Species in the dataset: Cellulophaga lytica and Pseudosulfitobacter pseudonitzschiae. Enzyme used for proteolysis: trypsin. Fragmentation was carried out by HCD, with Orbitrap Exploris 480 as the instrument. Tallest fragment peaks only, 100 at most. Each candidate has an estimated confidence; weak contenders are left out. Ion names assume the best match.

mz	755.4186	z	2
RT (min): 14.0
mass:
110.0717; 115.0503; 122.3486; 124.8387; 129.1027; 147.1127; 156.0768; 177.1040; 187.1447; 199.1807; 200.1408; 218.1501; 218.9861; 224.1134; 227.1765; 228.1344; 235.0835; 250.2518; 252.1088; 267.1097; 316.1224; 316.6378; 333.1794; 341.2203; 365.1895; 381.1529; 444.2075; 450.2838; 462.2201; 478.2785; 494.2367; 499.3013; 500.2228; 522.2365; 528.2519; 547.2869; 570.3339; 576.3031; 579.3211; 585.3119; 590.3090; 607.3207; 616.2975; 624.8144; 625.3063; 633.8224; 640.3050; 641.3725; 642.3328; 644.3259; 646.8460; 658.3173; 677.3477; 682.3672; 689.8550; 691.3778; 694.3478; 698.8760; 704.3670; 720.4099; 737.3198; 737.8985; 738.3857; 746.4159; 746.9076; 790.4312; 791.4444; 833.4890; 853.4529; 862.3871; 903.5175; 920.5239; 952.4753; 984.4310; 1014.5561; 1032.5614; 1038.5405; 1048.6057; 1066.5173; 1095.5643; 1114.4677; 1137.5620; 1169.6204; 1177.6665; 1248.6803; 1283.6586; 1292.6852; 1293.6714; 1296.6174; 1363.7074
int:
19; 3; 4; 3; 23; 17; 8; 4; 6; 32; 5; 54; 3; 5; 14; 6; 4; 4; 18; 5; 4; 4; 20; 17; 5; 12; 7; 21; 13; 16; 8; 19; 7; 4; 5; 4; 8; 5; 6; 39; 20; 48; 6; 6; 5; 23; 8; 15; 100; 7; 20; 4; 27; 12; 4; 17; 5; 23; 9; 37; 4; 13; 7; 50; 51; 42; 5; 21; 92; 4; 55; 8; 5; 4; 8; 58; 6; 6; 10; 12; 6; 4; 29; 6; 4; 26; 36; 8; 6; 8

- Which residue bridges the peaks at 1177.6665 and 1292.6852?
  The residue mass of aspartate (D) is 115.0269, which matches the gap of 115.0187.

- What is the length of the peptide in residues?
  Its length is 13 residues.

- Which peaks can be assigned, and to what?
  - y1, 147.1127
- y2, 218.1501
- y3, 333.1794
- y4, 462.2201
- y5, 590.3090
- y6, 677.3477
- y7, 790.4312
- y8, 903.5175
- y9, 1032.5614
- y10, 1169.6204
- y10²⁺, 585.3119
- y11, 1283.6586
- y11²⁺, 642.3328
- y12²⁺, 698.8760
- b2, 227.1765
- b3, 341.2203
- b4, 478.2785
- b5, 607.3207
- b6, 720.4099
- b7, 833.4890
- b8, 920.5239
- b9, 1048.6057
- b10, 1177.6665
- b11, 1292.6852
- b11²⁺, 646.8460
- b12, 1363.7074
- b12²⁺, 682.3672
- y1-H2O, 129.1027
- y2-H2O, 200.1408
- y4-H2O, 444.2075
- y9-H2O, 1014.5561
- y10-H2O²⁺, 576.3031
- y11-NH3²⁺, 633.8224
- a2, 199.1807
- a4, 450.2838
- parent-H2O²⁺, 746.4159
- parent-NH3²⁺, 746.9076
- internal NH-CO, 224.1134
- internal IN, 228.1344
- internal NH, 252.1088
- internal HE, 267.1097
- internal NHE, 381.1529
- internal INHE, 494.2367
- Imm-H, 110.0717

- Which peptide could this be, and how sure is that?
  LINHEILSKEDAK
Reliability: 99%
Another precursor seems to contribute: ITSNGGQPDAAPNIR (2+, m/z 755.89): y4 499.3013, y5 570.3339, y6 641.3725, b7 658.3173, y8 853.4529, y10 1038.5405